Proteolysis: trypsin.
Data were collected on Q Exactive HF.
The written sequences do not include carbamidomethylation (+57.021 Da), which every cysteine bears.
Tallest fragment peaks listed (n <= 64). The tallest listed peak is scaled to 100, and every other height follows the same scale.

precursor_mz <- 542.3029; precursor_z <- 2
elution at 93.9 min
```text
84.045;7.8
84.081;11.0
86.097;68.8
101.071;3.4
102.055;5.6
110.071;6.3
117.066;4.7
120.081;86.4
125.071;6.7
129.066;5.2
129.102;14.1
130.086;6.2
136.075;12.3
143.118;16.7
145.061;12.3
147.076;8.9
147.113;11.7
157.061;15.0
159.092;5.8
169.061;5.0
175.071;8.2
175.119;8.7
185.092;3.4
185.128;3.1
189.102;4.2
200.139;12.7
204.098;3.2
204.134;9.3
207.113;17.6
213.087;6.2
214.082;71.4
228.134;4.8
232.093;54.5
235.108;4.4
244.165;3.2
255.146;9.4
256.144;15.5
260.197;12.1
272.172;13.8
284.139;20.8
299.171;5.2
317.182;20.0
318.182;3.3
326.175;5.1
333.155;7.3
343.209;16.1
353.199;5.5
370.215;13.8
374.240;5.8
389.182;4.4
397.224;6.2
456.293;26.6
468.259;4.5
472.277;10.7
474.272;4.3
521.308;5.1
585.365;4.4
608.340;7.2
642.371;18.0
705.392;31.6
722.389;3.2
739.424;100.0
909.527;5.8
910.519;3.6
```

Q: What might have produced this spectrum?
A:
  SSGLPWIAPR (99%)

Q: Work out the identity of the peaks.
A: y6 739.424, b3-H2O 214.082, imm. L/I 86.097, b3 232.093, y4 456.293, internal PW 284.139, y5 642.371, y3 343.209, internal PW-CO 256.144, b2-H2O 157.061, y2 272.172, y6 2+ 370.215, internal SG 145.061, y2-NH3 255.146, a2 147.076, y1 175.119, b2 175.071, internal LPW 397.224, imm. W 159.092, y8 909.527, internal SG-CO 117.066, internal PWIA 468.259, a3 204.098, internal IA 185.128

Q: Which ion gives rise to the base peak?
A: The peak at m/z 739.424 is assigned to y6, which represents the last 6 residues (PWIAPR), charge 1+.

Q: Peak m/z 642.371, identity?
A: For m/z 642.371, the assignment is y5: the last 5 residues (WIAPR), charge 1+.